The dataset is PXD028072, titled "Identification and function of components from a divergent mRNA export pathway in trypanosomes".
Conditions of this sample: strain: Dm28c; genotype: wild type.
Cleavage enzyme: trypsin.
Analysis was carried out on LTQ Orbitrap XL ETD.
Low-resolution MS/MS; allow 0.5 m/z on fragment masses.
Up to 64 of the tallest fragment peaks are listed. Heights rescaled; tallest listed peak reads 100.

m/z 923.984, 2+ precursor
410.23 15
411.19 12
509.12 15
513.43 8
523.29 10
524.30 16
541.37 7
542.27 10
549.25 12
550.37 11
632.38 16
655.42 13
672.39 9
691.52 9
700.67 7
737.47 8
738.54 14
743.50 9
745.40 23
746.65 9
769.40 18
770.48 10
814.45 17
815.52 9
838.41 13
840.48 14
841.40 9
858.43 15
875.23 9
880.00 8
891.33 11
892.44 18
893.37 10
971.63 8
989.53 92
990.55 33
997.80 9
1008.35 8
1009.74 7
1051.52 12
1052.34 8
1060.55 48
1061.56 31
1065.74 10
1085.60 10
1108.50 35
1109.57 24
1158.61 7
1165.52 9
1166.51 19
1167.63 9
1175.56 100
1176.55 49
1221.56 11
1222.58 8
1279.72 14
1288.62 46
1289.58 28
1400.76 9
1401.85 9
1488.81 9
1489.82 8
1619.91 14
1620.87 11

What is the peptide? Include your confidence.
QVMSLIDAPFLLENEK, 99%

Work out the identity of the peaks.
541.37: b5-H2O, 542.27: b5-NH3, 632.38: y5, 655.42: b6-NH3, 672.39: b6, 745.40: y6, 769.40: b7-H2O, 770.48: b7-H2O 13C, 840.48: b8-H2O, 858.43: b8, 892.44: y7, 893.37: y7 13C, 971.63: y8-H2O, 989.53: y8, 990.55: y8 13C, 1060.55: y9, 1061.56: y9 13C, 1085.60: b10-NH3, 1158.61: y10-NH3, 1175.56: y10, 1176.55: y10 13C, 1288.62: y11, 1289.58: y11 13C, 1401.85: y12, 1488.81: y13, 1489.82: y13 13C, 1619.91: y14, 1620.87: y14 13C

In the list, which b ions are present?
b6 and b8.

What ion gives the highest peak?
The ion observed at m/z 1175.56 is y10. It represents the last 10 residues (DAPFLLENEK), charge 1+.

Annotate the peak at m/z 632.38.
For m/z 632.38, the assignment is y5: the last 5 residues (LENEK), charge 1+.